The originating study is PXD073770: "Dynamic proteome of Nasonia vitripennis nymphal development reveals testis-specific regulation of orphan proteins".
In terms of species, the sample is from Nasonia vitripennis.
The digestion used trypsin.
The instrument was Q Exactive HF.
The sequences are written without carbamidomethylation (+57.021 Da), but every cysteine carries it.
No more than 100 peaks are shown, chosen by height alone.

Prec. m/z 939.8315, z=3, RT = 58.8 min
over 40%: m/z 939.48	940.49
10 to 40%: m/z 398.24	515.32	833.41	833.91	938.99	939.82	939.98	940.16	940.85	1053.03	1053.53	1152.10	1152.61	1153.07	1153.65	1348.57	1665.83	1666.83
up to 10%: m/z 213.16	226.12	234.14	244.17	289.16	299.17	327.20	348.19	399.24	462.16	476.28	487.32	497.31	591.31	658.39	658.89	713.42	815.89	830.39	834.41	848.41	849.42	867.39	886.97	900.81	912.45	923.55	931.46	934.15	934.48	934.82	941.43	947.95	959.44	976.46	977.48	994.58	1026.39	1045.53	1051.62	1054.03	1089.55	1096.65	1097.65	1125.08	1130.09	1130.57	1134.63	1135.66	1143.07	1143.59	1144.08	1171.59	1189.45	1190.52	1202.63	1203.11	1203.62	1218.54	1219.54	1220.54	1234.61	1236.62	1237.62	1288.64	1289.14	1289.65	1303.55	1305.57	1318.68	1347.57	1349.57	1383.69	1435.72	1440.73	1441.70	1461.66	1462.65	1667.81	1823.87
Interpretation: KLTATPTPIAGTPQGFFIQQEDKNSK - confident, 99%
Formula: C126H201N33O40
Intensity explained: 42%
Residues the ladder does not order: K1-L2, T3-A4, P6-T7, P8-I9, P13-Q14, Q20-E21, S25-K26
Explained peaks: y2 = 234.14 | y3 = 348.19 | y4 = 476.28 | y5 = 591.31 | y7 = 848.41 | y8 = 976.46 | y9 = 1089.55 | y10 = 1236.62 | y11 = 1383.69 | y12 = 1440.73 | y14 = 1665.83 | y14^2 = 833.41 | y16 = 1823.87 | y16^2 = 912.45 | y17^2 = 947.95 | y19^2 = 1053.03 | y21^2 = 1152.10 | y22^2 = 1202.63 | y24^2 = 1288.64 | b5 = 515.32 | b7 = 713.42 | b9 = 923.55 | b10 = 994.58 | b11 = 1051.62 | b22^2 = 1171.59 | y7-H2O = 830.39 | y8-NH3 = 959.44 | y21-H2O^2 = 1143.07 | y21-NH3^2 = 1143.59 | b5-H2O = 497.31 | b12-H2O = 1134.63 | b12-NH3 = 1135.66 | a5 = 487.32 | p-NH3^3 = 934.15 | p^3 = 939.82 | internal PQ = 226.12 | y14^2 M+1 = 833.91 | y14^2 M+2 = 834.41 | y7 M+1 = 849.42 | p-NH3^3 M+1 = 934.48 | p-NH3^3 M+2 = 934.82 | p^3 M+1 = 940.16 | y8 M+1 = 977.48 | y19^2 M+1 = 1053.53 | y19^2 M+2 = 1054.03 | y10 M+1 = 1237.62 | y24^2 M+1 = 1289.14 | y24^2 M+2 = 1289.65 | y14 M+1 = 1666.83